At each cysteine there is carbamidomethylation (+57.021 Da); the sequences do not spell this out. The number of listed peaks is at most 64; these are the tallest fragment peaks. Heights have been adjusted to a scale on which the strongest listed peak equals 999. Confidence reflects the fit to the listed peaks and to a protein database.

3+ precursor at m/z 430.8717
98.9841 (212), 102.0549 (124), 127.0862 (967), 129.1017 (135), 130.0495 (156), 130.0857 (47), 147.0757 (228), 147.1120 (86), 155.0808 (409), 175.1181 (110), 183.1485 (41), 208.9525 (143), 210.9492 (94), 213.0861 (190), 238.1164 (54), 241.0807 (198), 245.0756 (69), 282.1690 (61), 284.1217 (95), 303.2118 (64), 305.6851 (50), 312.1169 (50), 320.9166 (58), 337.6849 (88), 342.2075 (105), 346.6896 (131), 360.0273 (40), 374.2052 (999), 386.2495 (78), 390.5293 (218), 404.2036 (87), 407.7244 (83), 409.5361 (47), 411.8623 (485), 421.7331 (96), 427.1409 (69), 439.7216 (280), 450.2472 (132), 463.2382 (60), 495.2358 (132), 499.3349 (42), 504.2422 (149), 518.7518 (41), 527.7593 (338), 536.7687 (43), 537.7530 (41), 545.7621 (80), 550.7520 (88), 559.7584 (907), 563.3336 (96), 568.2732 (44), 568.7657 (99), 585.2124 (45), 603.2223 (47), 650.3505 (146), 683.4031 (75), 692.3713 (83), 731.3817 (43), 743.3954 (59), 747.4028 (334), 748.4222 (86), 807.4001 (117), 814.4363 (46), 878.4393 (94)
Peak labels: 175.1181 (y1 +R), 303.2118 (y2 +K), 450.2472 (y3 +M(+15.99)), 563.3336 (y4 +L), 282.1690 (y4 2+), 692.3713 (y5 +E), 346.6896 (y5 2+), 807.4001 (y6 +D), 404.2036 (y6 2+), 878.4393 (y7 +A), 439.7216 (y7 2+), 504.2422 (y8 2+ +E), 568.7657 (y9 2+ +T(+27.99)), 411.8623 (y10 3+ +P), 155.0808 (b2 +GP), 284.1217 (b3 +T(+27.99)), 386.2495 (y3-CH4SO), 499.3349 (y4-CH4SO), 337.6849 (y5-H2O 2+), 814.4363 (y7-CH4SO), 407.7244 (y7-CH4SO 2+), 495.2358 (y8-H2O 2+), 536.7687 (y9-CH4SO 2+), 559.7584 (y9-H2O 2+), 127.0862 (a2), 409.5361 (precursor-CH4SO 3+), 245.0756 (internal DE), 102.0549 (imm E)
Match: GPT(+27.99)EADELM(+15.99)KR
P(correct): 85%
Chemical formula: C52H87N15O21S; Monoisotopic mass: 1289.5922 Da; Intensity explained: 52%; Backbone bonds with an ion: 10 of 10; Measured neutral mass: 1289.593 Da; Residues whose order the peaks leave open: none

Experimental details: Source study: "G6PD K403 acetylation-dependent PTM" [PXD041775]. This sample is of Homo sapiens origin. The sample: strain: HEK293T; material: immunoprecipitated Flag-tagged G6PD (gel band); extract: anti-Flag immunoprecipitation, in-gel tryptic digest. The peptides result from digestion with trypsin. The mass spectrometer used was Q Exactive, with HCD as the fragmentation method.